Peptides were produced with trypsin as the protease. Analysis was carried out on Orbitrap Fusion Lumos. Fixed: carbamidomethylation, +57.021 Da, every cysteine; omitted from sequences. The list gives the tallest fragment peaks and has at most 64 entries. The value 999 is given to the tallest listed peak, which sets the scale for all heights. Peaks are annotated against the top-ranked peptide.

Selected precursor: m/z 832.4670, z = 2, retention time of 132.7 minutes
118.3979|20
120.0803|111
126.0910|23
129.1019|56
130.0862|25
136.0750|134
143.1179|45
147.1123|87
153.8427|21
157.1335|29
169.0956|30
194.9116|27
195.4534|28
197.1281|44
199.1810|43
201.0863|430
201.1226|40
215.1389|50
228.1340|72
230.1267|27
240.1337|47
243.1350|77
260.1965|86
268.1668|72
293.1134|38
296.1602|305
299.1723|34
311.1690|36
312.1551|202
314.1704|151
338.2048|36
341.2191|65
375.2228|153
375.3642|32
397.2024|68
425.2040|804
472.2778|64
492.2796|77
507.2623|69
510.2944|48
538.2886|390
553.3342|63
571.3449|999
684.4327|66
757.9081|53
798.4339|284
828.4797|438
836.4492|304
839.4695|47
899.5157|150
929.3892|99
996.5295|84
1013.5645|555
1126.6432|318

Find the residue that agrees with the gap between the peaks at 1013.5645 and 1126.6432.
The residue matching the gap of 113.0787 is leucine or isoleucine (L/I), residue mass 113.0841.

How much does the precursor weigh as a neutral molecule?
With 1.00728 as the proton mass, (m/z − 1.00728) × 2 = 1662.919 Da.

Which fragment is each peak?
147.1123 = y(1); 260.1965 = y(2); 375.2228 = y(3); 571.3449 = y(5); 684.4327 = y(6); 828.4797 = y(8); 899.5157 = y(9); 1013.5645 = y(10); 1126.6432 = y(11); 296.1602 = b(3); 425.2040 = b(4); 538.2886 = b(5); 836.4492 = b(8); 129.1019 = y(1)-H2O; 130.0862 = y(1)-NH3; 553.3342 = y(5)-H2O; 996.5295 = y(10)-NH3; 197.1281 = a(2); 268.1668 = a(3); 510.2944 = a(5); 201.0863 = internal-AE; 201.1226 = internal-SL; 215.1389 = internal-EL-CO; 228.1340 = internal-LN; 243.1350 = internal-EL; 299.1723 = internal-LNA; 312.1551 = internal-PVD; 314.1704 = internal-IAE; 341.2191 = internal-LLN

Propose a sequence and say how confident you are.
(pyro)-QIAELLNAGSLPVDLK (very strong)

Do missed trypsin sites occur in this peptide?
None were missed.